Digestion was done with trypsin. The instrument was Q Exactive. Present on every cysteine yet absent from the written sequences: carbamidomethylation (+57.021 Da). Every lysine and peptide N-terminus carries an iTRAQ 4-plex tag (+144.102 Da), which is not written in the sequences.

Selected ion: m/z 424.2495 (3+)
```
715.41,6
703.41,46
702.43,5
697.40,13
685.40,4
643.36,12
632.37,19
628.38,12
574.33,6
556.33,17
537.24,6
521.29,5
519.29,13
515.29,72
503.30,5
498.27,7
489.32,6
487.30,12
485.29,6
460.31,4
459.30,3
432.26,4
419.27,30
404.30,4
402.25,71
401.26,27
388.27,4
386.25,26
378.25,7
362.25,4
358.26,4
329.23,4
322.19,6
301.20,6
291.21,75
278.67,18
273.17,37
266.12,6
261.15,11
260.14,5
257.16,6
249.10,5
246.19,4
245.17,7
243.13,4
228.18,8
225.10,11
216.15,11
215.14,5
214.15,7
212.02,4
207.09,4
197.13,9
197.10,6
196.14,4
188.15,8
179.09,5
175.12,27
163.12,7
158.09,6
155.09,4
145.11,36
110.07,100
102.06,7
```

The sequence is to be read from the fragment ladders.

The precursor at m/z 424.2495 with charge 3+ has a neutral mass of 1269.727 Da.

y series | from C-terminus | start H2O + H+ (19.018):
y1 291.21: +272.19 = K(+144.10)
y2 419.27: +128.06 = Q
y3 556.33: +137.06 = H
y4 643.36: +87.03 = S
Between the last y ion and the whole peptide (MH+): 627.37 = residues not identified by this step

From the N-terminus, the b series, with one proton (1.007) as its origin:
b1 273.17: +272.16 = Q with the terminal +144.10
b2 386.25: +113.08 = L/I
b3 515.29: +129.04 = E
b4 628.38: +113.09 = L/I
b5 715.41: +87.03 = S
Final b -> MH+ less water: 537.31 = residues not identified by this step

The match is QLEISHQK (calculated mass 1269.728 Da). Caveat: nothing in these steps tells L from I.

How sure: 99%
Labelled peaks: {"imm(H)": 110.07, "y1": 291.21, "b3": 515.29, "y2-NH3": 402.25, "b1": 273.17, "cleaved tag": 145.11, "y2": 419.27, "y2-H2O": 401.26, "b2": 386.25, "y3 2+": 278.67, "y3": 556.33, "b5-H2O": 697.40, "a3": 487.30, "b4": 628.38, "y4": 643.36, "internal SH": 225.10, "imm(E)": 102.06, "b3-NH3": 498.27, "a1": 245.17, "internal SH-CO": 197.10, "y4 2+": 322.19, "b5": 715.41, "internal HQ": 266.12, "internal LE-CO": 215.14, "internal SH-H2O": 207.09, "internal LE": 243.13, "a2": 358.26}